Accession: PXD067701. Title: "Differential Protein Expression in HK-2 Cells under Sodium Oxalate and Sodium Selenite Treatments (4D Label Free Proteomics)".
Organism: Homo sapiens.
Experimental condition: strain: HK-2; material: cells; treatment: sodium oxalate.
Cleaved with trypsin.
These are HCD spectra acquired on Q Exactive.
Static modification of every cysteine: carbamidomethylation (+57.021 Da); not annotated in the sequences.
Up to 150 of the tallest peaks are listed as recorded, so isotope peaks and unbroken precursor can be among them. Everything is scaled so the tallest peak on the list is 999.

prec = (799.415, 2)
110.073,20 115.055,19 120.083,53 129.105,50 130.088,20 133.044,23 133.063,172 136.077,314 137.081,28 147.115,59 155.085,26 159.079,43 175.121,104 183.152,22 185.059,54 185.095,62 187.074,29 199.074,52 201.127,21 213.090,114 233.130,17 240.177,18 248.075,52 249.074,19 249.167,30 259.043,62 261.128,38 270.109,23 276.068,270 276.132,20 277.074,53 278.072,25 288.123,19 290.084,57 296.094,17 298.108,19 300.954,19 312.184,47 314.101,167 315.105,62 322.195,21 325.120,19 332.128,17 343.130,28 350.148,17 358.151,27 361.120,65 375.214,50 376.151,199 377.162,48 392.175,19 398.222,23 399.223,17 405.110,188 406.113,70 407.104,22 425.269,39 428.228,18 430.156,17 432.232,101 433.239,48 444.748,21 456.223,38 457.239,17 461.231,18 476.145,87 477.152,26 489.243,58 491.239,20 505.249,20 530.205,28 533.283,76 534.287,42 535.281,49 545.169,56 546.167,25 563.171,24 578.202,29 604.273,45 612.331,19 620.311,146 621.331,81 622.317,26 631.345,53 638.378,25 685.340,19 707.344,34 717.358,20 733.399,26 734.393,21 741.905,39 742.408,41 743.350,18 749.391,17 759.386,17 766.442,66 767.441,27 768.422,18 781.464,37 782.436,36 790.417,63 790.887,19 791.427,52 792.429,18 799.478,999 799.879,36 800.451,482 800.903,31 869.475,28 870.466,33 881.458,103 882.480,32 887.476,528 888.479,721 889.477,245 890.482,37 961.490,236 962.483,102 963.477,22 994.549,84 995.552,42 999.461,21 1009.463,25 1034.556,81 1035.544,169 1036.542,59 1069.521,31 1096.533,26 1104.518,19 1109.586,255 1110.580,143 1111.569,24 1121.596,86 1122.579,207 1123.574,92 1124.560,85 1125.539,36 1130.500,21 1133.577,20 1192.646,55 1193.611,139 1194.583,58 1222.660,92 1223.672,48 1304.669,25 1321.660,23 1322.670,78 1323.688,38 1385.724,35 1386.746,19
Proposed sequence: DPYIDIDQNVLHR (0.99)
Modified residues: none | Chemical formula: C70H108N20O23 | Matched intensity: 21% | Cleavages seen: 11 of 12 | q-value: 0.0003 | Source protein: CD109 antigen (CD109, Q6YHK3) | Organism: Homo sapiens | Observed mass: 1596.815 Da
Ions assigned: 175.121: y1 +R | 312.184: y2 +H | 425.269: y3 +L | 638.378: y5 +NV | 766.442: y6 +Q | 881.458: y7 +D | 994.549: y8 +I | 1109.586: y9 +D | 1222.660: y10 +I | 1385.724: y11 +Y | 741.905: y12^2 +P | 213.090: b2 +DP | 376.151: b3 +Y | 489.243: b4 +I | 604.273: b5 +D | 717.358: b6 +I | 375.214: y6-17^2 | 432.232: y7-18^2 | 185.095: a2 | 790.417: prec-18^2 | 790.887: prec-17^2 | 110.073: immonium H | 136.077: immonium Y | 137.081: immonium Y M+1 | 742.408: y12^2 M+1 | 767.441: y6 M+1 | 995.552: y8 M+1 | 1110.580: y9 M+1 | 1223.672: y10 M+1